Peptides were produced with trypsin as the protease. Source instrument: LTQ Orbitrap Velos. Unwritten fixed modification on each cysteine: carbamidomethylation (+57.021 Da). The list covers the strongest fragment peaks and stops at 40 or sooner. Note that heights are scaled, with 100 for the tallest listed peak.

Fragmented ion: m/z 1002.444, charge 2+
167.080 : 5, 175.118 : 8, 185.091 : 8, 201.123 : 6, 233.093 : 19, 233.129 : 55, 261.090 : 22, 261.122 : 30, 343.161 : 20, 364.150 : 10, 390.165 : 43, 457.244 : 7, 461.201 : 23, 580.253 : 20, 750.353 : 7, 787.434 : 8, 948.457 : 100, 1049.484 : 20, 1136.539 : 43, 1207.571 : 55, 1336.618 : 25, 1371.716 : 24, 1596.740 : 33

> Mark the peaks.
175.12 y1 +R | 580.25 y5 | 750.35 y7 +GI | 948.46 y9 +PT | 1049.48 y10 +T | 1136.54 y11 +S | 1207.57 y12 +A | 1336.62 y13 +E | 1596.74 y15 +PY | 261.09 b2 +EM | 233.09 a2 | 201.12 internal IS | 233.13 internal PY-CO | 261.12 internal PY | 364.15 internal YEA | 390.17 internal PYE | 461.20 internal PYEA

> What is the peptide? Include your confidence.
* EMFPYEASTPTGISASCR - 99%

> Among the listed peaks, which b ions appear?
b2.

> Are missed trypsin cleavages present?
No missed cleavages.

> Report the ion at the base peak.
The peak at m/z 948.457 is y9: the last 9 residues (PTGISASCR), charge 1+.